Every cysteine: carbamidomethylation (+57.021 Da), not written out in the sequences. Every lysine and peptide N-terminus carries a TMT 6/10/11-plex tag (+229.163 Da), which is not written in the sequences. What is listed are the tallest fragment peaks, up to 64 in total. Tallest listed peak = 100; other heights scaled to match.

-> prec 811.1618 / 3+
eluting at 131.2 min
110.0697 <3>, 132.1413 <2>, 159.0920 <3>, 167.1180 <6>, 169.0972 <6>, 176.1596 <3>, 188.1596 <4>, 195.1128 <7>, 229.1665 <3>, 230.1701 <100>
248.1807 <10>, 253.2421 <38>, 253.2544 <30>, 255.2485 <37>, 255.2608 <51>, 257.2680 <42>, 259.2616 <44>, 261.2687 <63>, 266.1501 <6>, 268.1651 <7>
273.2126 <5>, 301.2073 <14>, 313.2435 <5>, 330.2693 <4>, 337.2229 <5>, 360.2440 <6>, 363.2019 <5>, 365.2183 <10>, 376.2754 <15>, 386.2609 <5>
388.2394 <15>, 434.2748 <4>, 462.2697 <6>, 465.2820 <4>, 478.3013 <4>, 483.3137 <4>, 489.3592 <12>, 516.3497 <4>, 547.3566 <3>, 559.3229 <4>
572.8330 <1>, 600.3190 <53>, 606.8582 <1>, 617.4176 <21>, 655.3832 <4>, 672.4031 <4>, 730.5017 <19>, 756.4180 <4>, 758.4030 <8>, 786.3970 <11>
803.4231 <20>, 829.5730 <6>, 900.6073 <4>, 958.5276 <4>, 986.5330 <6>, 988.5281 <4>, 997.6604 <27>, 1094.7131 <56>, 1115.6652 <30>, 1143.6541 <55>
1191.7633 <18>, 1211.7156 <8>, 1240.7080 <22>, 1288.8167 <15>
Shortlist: {"ASPDWKPPPPAVIQLK": 0.99}
Elemental formula: C107[13C]12H190N23[15N]3O27; Mass error: +1.2 ppm; Explained intensity: 56%; Bond coverage: 14 of 15; Observed mass: 2430.464 Da; Order taken from the database: P3-D4
Identified fragments: {"W immonium": 159.0920, "whole tag": 230.1701, "PPA internal": 266.1501, "PAV internal": 268.1651, "a1": 273.2126, "b1": 301.2073, "a2": 360.2440, "PPPA internal": 363.2019, "PPAV internal": 365.2183, "y1": 376.2754, "b2": 388.2394, "PPPAV internal": 462.2697, "PPAVI internal": 478.3013, "y2": 489.3592, "PPPPAV internal": 559.3229, "b4": 600.3190, "y3": 617.4176, "y4": 730.5017, "a5": 758.4030, "b5": 786.3970, "y5": 829.5730, "y6": 900.6073, "y7": 997.6604, "y8": 1094.7131, "a6": 1115.6652, "b6": 1143.6541, "y9": 1191.7633, "b7": 1240.7080, "y10": 1288.8167}

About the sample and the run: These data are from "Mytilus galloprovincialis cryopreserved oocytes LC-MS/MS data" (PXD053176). Species sampled: Mytilus galloprovincialis. Digestion: trypsin. The mass spectrometer used for acquisition was LTQ Orbitrap Elite.